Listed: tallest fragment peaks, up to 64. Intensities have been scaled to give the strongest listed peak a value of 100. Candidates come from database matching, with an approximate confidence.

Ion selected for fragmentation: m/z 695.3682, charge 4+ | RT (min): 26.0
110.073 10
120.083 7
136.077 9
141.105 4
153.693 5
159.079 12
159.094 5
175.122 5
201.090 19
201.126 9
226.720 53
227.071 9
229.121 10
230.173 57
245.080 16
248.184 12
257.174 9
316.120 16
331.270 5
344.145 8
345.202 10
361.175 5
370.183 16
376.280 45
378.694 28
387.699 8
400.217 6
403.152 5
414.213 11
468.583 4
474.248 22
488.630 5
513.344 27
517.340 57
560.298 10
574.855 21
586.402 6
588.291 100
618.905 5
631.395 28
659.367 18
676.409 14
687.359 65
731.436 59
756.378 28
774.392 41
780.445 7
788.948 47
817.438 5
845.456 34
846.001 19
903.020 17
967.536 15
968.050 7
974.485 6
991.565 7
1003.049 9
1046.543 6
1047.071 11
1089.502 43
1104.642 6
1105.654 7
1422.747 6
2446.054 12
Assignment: (tmt)-DENVSAEDLDAELDK(tmt)YHK(tmt) (prob. 0.90)
Modified residues: a TMT 6/10/11-plex tag on the N-terminus, a TMT 6/10/11-plex tag on K15 and a TMT 6/10/11-plex tag on K18; Theoretical neutral mass: 2777.4328 Da; Observed mass: 2777.444 Da; Order taken from the database: A11-E12
Fragment matches: 110.073 is imm H, 136.077 is imm Y, 159.079 is internal SA, 201.090 is internal AE, 201.126 is internal DL-CO, 227.071 is internal ED-H2O, 229.121 is internal DL, 230.173 is intact tag, 245.080 is internal ED, 257.174 is y2++, 316.120 is internal AED, 344.145 is internal DLD, 345.202 is b1+, 376.280 is y1+, 403.152 is internal SAED, 474.248 is b2+, 513.344 is y2+, 517.340 is y4++, 560.298 is a3+, 574.855 is y5++, 588.291 is b3+, 631.395 is y6++, 659.367 is a4+, 676.409 is y3+, 687.359 is b4+, 731.436 is y8++, 756.378 is b5-H2O+, 774.392 is b5+, 780.445 is y9-NH3++, 788.948 is y9++, 903.020 is y11++, 967.536 is y12++, 968.050 is y12++ isotope, 974.485 is b7+, 1003.049 is y13++, 1089.502 is b8+

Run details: Species sampled: Arabidopsis thaliana. The sample: material: whole seedlings. The proteins were cleaved with trypsin. The spectra come from Q Exactive, and fragmentation was by HCD.